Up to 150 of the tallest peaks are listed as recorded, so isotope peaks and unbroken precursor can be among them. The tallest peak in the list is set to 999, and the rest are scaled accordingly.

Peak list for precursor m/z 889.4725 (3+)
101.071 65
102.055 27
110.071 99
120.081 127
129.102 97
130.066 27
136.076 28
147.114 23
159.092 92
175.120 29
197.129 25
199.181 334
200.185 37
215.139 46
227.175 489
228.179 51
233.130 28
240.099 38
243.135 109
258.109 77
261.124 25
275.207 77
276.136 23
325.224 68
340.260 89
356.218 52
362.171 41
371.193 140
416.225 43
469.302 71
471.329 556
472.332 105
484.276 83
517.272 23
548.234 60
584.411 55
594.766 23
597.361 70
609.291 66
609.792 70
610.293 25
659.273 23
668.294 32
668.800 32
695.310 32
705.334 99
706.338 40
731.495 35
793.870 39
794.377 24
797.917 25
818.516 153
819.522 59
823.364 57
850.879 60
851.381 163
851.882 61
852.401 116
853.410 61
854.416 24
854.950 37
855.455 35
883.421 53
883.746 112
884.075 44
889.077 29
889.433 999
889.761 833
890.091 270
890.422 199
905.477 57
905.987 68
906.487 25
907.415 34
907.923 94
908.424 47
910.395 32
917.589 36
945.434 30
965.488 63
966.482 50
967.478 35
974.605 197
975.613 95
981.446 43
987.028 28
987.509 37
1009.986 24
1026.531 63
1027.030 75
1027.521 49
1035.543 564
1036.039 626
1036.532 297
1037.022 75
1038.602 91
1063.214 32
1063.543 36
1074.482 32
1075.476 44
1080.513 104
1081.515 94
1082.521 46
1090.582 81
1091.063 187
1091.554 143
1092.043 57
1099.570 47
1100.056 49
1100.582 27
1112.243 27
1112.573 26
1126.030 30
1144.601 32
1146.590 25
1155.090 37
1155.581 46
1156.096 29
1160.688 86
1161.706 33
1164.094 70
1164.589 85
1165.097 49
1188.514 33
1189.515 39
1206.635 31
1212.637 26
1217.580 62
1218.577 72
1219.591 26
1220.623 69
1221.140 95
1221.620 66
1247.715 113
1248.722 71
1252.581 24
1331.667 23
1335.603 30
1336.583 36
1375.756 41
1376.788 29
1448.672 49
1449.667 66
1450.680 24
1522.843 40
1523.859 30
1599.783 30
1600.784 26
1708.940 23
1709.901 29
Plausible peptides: {"ILIEQPYTGEFQSWGVSFIPVKK": 0.90}
Modified residues: none
Error: -7.5 ppm
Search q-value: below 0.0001
Protein's organism: Akkermansia muciniphila
Stretches of unproven order: G9-E10, P20-V21
Annotation: 101.071 is imm. Q | 102.055 is imm. E | 120.081 is imm. F | 129.102 is y1-H2O | 136.076 is imm. Y | 147.114 is y1 | 159.092 is imm. W | 197.129 is PV internal | 199.181 is a2 | 200.185 is a2 13C | 215.139 is IE-CO internal | 227.175 is b2 | 228.179 is b2 13C | 233.130 is PY-CO internal | 240.099 is EQ-H2O internal | 243.135 is IE internal | 258.109 is EQ internal | 261.124 is PY internal | 275.207 is y2 | 276.136 is FQ internal | 325.224 is PVK internal | 340.260 is b3 | 356.218 is LIE internal | 362.171 is PYT internal | 371.193 is IEQ internal | 469.302 is b4 | 471.329 is y4 | 472.332 is y4 13C | 484.276 is LIEQ internal | 548.234 is PYTGE internal | 584.411 is y5 | 597.361 is b5 | 731.495 is y6 | 818.516 is y7 | 819.522 is y7 13C | 854.950 is y15^2 | 855.455 is y15^2 13C | 905.477 is y16^2 | 917.589 is y8 | 974.605 is y9 | 975.613 is y9 13C | 987.028 is y17^2 | 1026.531 is y18-H2O^2 | 1027.030 is y18-H2O^2 13C | 1035.543 is y18^2 | 1036.039 is y18^2 13C | 1036.532 is y18^2 13C2 | 1090.582 is y19-H2O^2 | 1091.063 is y19-NH3^2 | 1099.570 is y19^2 | 1144.601 is b10 | 1155.090 is y20-H2O^2 | 1160.688 is y10 | 1164.094 is y20^2 | 1164.589 is y20^2 13C | 1165.097 is y20^2 13C2 | 1220.623 is y21^2 | 1247.715 is y11 | 1248.722 is y11 13C | 1375.756 is y12 | 1522.843 is y13 | 1523.859 is y13 13C | 1708.940 is y15
Probably mixed in: RLDENTSEENFLHDLFGMTPGSR/3 at m/z 889.08, with 175.120 is y1 | 416.225 is y4 | 517.272 is y5 | 705.334 is y7 | 852.401 is y8 | 945.434 is b8 | 965.488 is y9 | 1080.513 is y10 | 1188.514 is b10 | 1217.580 is y11 | 1448.672 is b12

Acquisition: The biological source of the sample is Akkermansia muciniphila ATCC BAA-835. Recorded for this sample: strain: MucT (ATCC BAA-835); material: cells; medium: basal medium; treatment: vehicle control; time: 12 h. Digestion protease: trypsin. Fragmentation was carried out by HCD, with Orbitrap Exploris 480 as the instrument.